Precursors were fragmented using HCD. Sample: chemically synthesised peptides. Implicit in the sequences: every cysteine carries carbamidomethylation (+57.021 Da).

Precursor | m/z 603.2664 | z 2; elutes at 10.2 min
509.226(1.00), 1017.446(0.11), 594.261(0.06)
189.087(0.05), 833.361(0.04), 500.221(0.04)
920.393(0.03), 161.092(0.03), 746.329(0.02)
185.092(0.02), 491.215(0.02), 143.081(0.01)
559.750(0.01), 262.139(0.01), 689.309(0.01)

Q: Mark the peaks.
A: y2 +DK 262.139, y7 689.309, y8 +G 746.329, y9 +S 833.361, y10 +S 920.393, y11 +P 1017.446, y11(2+) 509.226, y12(2+) +T 559.750, b2 +ST 189.087, y11-H2O(2+) 500.221, a2 161.092, precursor-H2O(2+) 594.261, internal PS 185.092

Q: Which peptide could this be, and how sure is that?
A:
* STPSSGGGPSEDK - almost certain, 99%

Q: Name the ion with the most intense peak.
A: The ion y11(2+) accounts for m/z 509.226: the last 11 residues (PSSGGGPSEDK), charge 2+.

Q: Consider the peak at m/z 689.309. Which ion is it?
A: The annotation at m/z 689.309 is y7, which stands for the last 7 residues (GGPSEDK), charge 1+.

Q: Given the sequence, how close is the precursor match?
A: Computed m/z 603.2677, giving -2.1 ppm error.

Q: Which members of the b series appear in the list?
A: b2.